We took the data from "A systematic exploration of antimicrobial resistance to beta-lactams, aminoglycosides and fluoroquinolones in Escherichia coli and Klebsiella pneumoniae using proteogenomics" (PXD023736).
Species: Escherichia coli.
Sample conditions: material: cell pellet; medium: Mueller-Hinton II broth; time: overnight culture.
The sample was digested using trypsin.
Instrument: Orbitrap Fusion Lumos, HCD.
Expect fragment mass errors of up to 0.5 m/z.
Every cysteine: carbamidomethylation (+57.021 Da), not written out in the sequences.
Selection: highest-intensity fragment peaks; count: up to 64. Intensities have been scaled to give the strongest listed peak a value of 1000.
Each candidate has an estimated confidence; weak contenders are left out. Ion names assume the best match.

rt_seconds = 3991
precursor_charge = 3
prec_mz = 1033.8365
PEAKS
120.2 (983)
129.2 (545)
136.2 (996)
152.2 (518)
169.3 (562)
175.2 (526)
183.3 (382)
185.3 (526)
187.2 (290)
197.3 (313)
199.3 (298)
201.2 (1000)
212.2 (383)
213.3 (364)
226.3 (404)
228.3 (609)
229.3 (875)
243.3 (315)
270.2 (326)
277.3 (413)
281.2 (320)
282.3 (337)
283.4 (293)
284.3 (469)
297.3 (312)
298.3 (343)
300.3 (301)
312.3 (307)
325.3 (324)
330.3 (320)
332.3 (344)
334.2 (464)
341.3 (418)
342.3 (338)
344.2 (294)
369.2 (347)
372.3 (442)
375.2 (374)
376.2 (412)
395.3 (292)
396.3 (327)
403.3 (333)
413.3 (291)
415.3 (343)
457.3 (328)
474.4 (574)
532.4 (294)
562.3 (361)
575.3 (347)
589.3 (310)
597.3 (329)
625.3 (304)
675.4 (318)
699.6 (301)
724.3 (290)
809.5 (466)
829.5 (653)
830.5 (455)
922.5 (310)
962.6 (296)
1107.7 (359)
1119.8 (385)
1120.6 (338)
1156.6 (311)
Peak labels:
575.3,y(5)
1156.6,y(22)++
229.3,b(2) +DL
376.2,b(3) +F
562.3,b(5) +EG
675.4,b(6) +L
201.2,a(2)
120.2,imm. F
Rank 1: DLFEGLLVSDLDGHPAPGVAESW(kyn)DNKDAK
Assignment confidence: 0.30
Neutral mass: 3098.488 Da